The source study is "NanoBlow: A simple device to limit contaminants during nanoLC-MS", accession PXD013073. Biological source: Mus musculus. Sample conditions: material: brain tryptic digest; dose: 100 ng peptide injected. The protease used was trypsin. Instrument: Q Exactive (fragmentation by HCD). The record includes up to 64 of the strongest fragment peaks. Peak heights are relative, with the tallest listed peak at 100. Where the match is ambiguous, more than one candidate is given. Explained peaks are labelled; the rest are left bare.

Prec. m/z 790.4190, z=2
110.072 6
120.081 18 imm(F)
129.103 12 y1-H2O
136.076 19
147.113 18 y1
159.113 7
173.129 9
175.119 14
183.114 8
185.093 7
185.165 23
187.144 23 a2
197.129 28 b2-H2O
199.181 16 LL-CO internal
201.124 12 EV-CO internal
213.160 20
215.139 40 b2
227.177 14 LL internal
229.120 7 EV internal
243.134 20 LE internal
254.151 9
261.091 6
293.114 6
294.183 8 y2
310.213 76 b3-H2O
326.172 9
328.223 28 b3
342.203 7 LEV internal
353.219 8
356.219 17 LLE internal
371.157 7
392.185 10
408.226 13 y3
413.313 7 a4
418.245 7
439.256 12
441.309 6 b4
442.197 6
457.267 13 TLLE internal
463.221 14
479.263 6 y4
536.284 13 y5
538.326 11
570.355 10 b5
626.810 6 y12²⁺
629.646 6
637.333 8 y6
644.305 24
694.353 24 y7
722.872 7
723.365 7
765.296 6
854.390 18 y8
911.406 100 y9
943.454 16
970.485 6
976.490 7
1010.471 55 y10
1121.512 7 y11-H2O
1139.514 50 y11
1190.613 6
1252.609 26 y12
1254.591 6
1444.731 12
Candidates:
* LTLLEVGC[Carbamidomethyl]GTGANFK (99%)
Modifications: carbamidomethylation on C8 | Theoretical neutral mass: 1578.8076 Da | Explained intensity: 69% | Cleavages seen: 13 of 14 | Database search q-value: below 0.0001 | Precursor neutral mass: 1578.823 Da | Residues whose order the peaks leave open: L1-T2